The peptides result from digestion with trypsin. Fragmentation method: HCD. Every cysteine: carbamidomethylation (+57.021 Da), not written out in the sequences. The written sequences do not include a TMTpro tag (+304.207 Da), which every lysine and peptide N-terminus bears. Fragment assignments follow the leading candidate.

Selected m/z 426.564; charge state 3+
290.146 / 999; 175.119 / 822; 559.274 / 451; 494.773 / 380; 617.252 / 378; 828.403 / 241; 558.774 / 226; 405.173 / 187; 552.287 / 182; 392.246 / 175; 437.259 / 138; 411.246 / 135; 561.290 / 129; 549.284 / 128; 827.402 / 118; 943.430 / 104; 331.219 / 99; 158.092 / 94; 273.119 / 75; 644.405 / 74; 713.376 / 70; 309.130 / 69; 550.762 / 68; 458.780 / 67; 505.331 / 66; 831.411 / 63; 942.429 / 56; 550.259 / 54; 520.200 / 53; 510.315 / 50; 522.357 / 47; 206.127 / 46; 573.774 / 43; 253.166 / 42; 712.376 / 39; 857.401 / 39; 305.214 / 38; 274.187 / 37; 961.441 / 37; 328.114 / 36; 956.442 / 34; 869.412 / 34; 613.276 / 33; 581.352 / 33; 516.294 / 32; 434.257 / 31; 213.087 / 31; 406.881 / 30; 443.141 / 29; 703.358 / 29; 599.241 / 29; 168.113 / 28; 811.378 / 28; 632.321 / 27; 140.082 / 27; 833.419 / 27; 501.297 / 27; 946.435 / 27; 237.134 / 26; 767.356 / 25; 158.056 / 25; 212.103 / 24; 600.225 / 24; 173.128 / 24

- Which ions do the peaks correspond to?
  175.119 (y1) | 290.146 (y2) | 405.173 (y3) | 520.200 (y4) | 617.252 (y5) | 309.130 (y5++) | 392.246 (b1) | 505.331 (b2) | 331.219 (b3++) | 437.259 (b5++) | 494.773 (b6++) | 552.287 (b7++) | 158.092 (y1-NH3) | 273.119 (y2-NH3) | 599.241 (y5-H2O) | 600.225 (y5-NH3) | 869.412 (y7-NH3) | 644.405 (b3-NH3) | 213.087 (PD internal) | 328.114 (PDD internal) | 443.141 (PDDD internal) | 305.214 (intact tag)

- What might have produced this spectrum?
  SLRPDDDR - high

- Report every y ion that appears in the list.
  y1, y2, y3, y4 and y5.

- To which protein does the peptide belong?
  Eukaryotic translation initiation factor 3 subunit A (Eif3a, P23116), residues 949 to 956.

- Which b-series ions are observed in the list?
  b1, b2, b3, b5, b6 and b7.

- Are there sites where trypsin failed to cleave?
  Zero.